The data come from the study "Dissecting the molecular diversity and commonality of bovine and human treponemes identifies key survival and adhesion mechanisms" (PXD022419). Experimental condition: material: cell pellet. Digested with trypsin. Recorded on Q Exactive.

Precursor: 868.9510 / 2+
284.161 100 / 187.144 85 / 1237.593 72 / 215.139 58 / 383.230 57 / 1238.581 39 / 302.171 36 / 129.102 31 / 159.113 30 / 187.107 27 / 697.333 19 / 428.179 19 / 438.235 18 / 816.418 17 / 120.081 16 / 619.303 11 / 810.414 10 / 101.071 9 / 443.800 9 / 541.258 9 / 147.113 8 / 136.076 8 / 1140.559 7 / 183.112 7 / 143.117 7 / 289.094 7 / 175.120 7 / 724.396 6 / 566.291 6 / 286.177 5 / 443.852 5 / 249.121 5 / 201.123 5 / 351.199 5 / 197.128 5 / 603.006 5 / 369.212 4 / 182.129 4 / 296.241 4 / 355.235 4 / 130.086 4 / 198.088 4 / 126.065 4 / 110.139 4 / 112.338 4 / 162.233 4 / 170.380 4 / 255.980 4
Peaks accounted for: 147.11 is y1, 351.20 is y3, 438.24 is y4, 566.29 is y5, 697.33 is y6, 810.41 is y7, 1237.59 is y11, 619.30 is y11++, 215.14 is b2, 302.17 is b3, 129.10 is y1-H2O, 130.09 is y1-NH3, 197.13 is b2-H2O, 284.16 is b3-H2O, 383.23 is b4-H2O, 187.14 is a2, 159.11 is int(SV-CO), 183.11 is int(IS-H2O), 187.11 is int(SV), 201.12 is int(IS), 286.18 is int(SVV), 428.18 is int(PTND), 541.26 is int(PTNDL), 101.07 is Imm-Q, 120.08 is Imm-F
Possible identities:
* TISVVPTNDLMQSGFK, 99%
Elemental formula: C76H125N19O25S; Theoretical neutral mass: 1735.8815 Da; Backbone bonds with an ion: 9 of 15; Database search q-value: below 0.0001; Measured neutral mass: 1735.887 Da; Residues the ladder does not order: T1-I2, P6-D9, G14-F15